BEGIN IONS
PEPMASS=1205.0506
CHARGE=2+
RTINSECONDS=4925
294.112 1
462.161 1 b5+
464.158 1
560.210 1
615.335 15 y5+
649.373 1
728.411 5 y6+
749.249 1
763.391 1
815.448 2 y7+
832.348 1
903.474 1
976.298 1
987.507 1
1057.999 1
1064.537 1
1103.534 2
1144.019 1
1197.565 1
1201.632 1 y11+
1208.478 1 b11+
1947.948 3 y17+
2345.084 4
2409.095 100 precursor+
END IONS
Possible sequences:
- GM(+15.99)AADPEEYDLADLSSLPEIEK, probability 60%

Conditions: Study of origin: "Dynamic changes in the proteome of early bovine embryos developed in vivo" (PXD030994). This one is from Bos taurus. The enzyme used for digestion was trypsin. For these measurements the instrument was timsTOF Pro.